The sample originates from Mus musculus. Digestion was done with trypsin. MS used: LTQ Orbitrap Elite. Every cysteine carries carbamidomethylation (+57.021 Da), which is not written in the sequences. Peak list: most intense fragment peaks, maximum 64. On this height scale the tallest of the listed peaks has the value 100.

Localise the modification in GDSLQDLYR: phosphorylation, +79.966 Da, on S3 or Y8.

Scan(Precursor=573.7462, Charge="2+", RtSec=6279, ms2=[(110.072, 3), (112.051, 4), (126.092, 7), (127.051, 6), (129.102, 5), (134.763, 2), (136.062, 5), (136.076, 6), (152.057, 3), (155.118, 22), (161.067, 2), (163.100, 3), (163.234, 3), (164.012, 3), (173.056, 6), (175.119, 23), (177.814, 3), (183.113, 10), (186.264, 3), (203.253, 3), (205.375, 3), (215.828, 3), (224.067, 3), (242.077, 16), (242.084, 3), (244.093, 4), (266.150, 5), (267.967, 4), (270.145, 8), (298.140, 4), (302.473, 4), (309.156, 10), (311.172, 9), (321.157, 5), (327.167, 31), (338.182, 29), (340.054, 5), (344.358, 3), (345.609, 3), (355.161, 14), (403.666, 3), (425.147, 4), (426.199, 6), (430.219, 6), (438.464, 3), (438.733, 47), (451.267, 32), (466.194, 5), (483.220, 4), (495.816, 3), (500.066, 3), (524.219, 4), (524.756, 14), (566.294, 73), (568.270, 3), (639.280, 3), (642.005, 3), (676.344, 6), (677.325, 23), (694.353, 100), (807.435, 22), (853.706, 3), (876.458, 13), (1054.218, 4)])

S3 is the modified position, so the peptide reads GDS(ph)LQDLYR. Ion evidence (y3 at 451.267, y4 at 566.294 and y5 at 694.353) fits S3, not Y8.

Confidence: 0.99
Marked peaks: 136.08 imm(Y); 173.06 b2; 175.12 y1; 242.08 b3-H3PO4; 244.09 internal QD; 321.16 y2-NH3; 338.18 y2; 340.05 b3; 355.16 b4-H3PO4; 438.73 y7-H3PO4 2+; 451.27 y3; 483.22 b5-H3PO4; 524.76 precursor-H3PO4 2+; 566.29 y4; 676.34 y5-H2O; 677.33 y5-NH3; 694.35 y5; 807.44 y6; 876.46 y7-H3PO4